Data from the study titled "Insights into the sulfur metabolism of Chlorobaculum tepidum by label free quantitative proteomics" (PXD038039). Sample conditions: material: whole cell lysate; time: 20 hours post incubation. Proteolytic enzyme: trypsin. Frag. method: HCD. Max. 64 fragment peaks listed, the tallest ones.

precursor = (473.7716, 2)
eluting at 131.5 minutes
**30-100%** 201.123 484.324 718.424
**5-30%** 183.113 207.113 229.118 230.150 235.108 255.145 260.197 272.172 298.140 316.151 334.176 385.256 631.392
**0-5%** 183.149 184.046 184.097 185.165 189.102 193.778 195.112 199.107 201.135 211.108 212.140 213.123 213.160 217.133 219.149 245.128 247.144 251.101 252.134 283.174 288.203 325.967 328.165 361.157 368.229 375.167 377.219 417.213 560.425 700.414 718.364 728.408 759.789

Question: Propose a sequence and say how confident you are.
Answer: DLSFVLPR
Match confidence: 99%

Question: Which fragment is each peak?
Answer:
- internal-VL-CO, 185.165
- a2, 201.123
- internal-SF-CO, 207.113
- b2-H2O, 211.108
- internal-VL, 213.160
- internal-FV-CO, 219.149
- b2, 229.118
- internal-SF, 235.108
- internal-FV, 247.144
- y2-NH3, 255.145
- y2, 272.172
- b3-H2O, 298.140
- b3, 316.151
- internal-SFV, 334.176
- y3-NH3, 368.229
- y3, 385.256
- y4, 484.324
- y5, 631.392
- y6-H2O, 700.414
- y6, 718.424